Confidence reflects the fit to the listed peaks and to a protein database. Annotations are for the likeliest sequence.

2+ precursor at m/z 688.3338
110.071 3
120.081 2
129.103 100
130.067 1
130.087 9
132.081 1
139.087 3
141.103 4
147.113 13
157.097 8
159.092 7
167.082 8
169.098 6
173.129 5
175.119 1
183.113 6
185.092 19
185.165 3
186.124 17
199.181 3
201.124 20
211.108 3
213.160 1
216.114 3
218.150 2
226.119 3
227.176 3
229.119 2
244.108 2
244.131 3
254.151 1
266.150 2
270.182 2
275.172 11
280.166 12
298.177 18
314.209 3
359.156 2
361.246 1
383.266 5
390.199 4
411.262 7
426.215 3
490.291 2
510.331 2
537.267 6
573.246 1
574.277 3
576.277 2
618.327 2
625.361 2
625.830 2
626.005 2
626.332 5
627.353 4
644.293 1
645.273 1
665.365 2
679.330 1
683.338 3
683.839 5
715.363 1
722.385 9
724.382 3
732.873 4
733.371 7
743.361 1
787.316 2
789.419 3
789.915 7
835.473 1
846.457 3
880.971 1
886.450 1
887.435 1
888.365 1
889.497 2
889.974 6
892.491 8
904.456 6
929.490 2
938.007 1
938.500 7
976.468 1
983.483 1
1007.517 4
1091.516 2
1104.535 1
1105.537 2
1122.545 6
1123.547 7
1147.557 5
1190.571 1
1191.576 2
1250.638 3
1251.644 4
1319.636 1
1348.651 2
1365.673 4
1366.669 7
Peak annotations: y1 +K = 147.113; y3 +TI = 361.246; y4 +E = 490.291; y5 +H = 627.353; y7 +NY = 904.456; y9 +GW = 1147.557; y9 2+ = 574.277; b2 +EV = 229.119; y1-H2O = 129.103; y1-NH3 = 130.087; y7-H2O = 886.450; y7-NH3 = 887.435; b2-H2O = 211.108; a2 = 201.124; precursor-H2O 2+ = 679.330; Imm-H = 110.071; Imm-W = 159.092
Candidate: EVGWNYHETIK - 99%
Elemental formula: C63H90N16O19
Calculated monoisotopic mass: 1374.6568 Da
Mass error: -2.7 ppm
Intensity explained: 36%
Backbone bonds with an ion: 6 of 10
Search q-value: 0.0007
Precursor neutral mass: 1374.653 Da

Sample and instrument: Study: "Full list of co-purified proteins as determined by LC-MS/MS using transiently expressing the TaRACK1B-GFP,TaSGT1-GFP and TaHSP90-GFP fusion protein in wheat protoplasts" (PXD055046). Sample organism: Triticum aestivum. Recorded for this sample: material: protoplasts; genotype: transient expression of TaSGT1-GFP; treatment: bait TaSGT1-GFP; time: 16 h after transfection; extract: immunoprecipitation eluate. The peptides come from proteins digested with trypsin. Fragmentation by HCD.